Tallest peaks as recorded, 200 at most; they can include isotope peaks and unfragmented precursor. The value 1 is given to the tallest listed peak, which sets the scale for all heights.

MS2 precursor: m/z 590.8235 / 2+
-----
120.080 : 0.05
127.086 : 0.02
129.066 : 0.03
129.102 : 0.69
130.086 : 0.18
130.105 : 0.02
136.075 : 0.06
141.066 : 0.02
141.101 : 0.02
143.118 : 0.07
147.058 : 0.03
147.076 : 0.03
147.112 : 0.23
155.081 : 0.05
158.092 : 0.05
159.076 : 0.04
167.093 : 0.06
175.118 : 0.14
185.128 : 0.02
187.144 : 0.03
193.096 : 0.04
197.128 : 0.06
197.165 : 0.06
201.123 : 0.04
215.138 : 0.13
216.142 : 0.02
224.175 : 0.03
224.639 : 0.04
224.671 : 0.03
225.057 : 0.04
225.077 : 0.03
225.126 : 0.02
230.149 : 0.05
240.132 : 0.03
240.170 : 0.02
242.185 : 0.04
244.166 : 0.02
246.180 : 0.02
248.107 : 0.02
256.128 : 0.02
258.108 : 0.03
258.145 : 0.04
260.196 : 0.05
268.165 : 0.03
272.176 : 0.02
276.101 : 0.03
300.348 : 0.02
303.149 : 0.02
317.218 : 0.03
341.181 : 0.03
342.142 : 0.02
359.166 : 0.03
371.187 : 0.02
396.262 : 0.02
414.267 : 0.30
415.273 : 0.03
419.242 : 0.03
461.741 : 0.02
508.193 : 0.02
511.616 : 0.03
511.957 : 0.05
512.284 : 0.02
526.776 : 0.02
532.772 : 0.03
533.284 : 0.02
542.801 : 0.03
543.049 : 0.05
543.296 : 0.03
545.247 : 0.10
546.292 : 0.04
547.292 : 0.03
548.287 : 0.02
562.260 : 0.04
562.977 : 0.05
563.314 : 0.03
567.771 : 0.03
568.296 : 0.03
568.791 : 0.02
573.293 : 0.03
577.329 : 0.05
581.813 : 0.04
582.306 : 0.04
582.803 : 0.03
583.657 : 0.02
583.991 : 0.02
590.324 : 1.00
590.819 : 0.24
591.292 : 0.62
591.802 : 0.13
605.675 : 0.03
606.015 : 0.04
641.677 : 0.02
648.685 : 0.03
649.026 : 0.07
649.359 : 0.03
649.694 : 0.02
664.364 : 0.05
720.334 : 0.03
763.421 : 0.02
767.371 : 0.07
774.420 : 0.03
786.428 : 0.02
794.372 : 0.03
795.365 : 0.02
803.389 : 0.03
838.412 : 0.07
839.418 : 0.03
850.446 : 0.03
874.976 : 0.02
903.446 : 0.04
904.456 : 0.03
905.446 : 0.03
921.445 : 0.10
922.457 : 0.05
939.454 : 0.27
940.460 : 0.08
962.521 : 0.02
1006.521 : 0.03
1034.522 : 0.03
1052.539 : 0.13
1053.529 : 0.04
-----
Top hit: KLTC(pam)SYPGIK, fairly high
Modified residues: propionamide on C4
Calculated mass: 1179.6322 Da
Backbone bonds with an ion: 9 of 9
Species: Arabidopsis thaliana
Annotated peaks:
147.112 → y1 +K
260.196 → y2 +I
317.218 → y3 +G
414.267 → y4 +P
577.329 → y5 +Y
664.364 → y6 +S
838.412 → y7 +C(pam)
939.454 → y8 +T
1052.539 → y9 +L
526.776 → y9^2
242.185 → b2 +KL
767.371 → b6
921.445 → b8 +PG
1034.522 → b9 +I
129.102 → y1-H2O
130.086 → y1-NH3
396.262 → y4-H2O
224.175 → b2-H2O
903.446 → b8-H2O
581.813 → prec-H2O^2
582.306 → prec-NH3^2
590.819 → prec^2
268.165 → PGI internal
136.075 → imm Y
130.105 → y1-H2O 13C
415.273 → y4 13C
582.803 → prec-NH3^2 13C
839.418 → y7 13C
904.456 → b8-H2O 13C
940.460 → y8 13C

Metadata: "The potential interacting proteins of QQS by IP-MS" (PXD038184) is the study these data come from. In terms of species, the sample is from Arabidopsis thaliana. The study looks for proteins that interact with QQS during Arabidopsis pollen development. Anther proteins from wild type and from plants overexpressing tagged QQS (35S:QQS-Flag or 35S:QQS-GFP) at flower stages 12-15 were immunoprecipitated with anti-Flag or GFP-Trap beads and analysed by mass spectrometry. Digest: trypsin. Which instrument and fragmentation? LTQ and HCD.